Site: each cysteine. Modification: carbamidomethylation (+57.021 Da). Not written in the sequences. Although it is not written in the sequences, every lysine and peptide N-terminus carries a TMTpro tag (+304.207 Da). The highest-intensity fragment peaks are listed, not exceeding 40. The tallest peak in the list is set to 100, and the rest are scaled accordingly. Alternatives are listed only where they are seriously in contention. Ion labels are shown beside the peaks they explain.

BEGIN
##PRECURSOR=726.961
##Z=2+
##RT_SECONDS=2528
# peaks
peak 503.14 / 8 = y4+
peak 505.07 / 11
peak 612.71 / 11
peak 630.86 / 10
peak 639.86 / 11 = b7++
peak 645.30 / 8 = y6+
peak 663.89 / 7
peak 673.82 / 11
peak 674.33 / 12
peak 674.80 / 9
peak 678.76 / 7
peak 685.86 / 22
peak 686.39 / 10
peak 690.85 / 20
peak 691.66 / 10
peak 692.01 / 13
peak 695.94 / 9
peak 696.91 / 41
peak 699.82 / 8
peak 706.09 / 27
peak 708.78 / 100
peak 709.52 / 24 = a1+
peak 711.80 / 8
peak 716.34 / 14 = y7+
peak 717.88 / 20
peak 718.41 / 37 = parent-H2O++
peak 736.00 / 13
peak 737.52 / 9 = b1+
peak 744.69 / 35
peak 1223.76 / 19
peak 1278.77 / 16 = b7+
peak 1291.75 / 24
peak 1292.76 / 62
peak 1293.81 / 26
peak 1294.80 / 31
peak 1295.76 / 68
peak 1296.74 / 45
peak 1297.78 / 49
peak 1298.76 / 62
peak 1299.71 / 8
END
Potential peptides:
#1 KAAAQSLR: 90%
Modified residues: only the fixed ones | Elemental formula: C51[13C]14H115N15[15N]4O17 | Monoisotopic mass: 1451.9069 Da | Share of listed intensity explained: 14% | Backbone bonds with an ion: 4 of 7 | Organism: Streptomyces formicae | Observed mass: 1451.907 Da

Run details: Organism of origin: Streptomyces formicae. Recorded for this sample: material: whole-cell biomass; medium: SFM agar; time: 5 days growth. Proteolysis: trypsin. Fragment spectra were generated by CID and measured on Orbitrap Eclipse. Expect fragment mass errors of up to 0.5 m/z.